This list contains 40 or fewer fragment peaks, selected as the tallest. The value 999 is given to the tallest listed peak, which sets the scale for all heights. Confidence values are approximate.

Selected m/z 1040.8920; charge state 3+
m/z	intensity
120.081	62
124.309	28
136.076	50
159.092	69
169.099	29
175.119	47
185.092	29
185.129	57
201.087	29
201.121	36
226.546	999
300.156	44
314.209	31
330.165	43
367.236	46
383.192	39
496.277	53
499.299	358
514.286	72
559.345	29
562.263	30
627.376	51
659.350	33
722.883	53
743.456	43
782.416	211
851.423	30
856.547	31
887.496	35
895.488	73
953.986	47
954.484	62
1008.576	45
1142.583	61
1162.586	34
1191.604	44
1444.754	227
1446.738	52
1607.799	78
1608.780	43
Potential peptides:
1. LAESLILVEFVADLYPDSHLLPADPVQR - 90%
Error: -0.0 ppm; Intensity explained: 52%; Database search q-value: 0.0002; Protein match: Glutathione S-transferase C-terminal-like protein (FOMPIDRAFT_160129, S8ENV8); Residues: 76-103; Precursor neutral mass: 3119.654 Da; Stretches of unproven order: L1-A2, E3-L5, L7-V11, A12-L14, P16-H19, P22-D24, P25-Q27
Peak identities: 175.12 = y1; 499.30 = y4; 782.42 = y7; 895.49 = y8; 1008.58 = y9; 1444.75 = y13; 722.88 = y13^2; 1607.80 = y14; 953.99 = y17^2; 185.13 = b2; 514.29 = b5; 627.38 = b6; 383.19 = b4-H2O; 496.28 = b5-H2O; 169.10 = int PA; 201.09 = int AE; 201.12 = int SL; 300.16 = int ADL; 314.21 = int SLI; 330.17 = int ESL; 120.08 = imm(F); 136.08 = imm(Y); 954.48 = y17^2 isotope

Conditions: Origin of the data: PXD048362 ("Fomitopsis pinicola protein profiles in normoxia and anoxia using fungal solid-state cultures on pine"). The sample under study is from Fomitopsis pinicola. Protein cleavage by trypsin. Acquisition instrument: Orbitrap Exploris 480.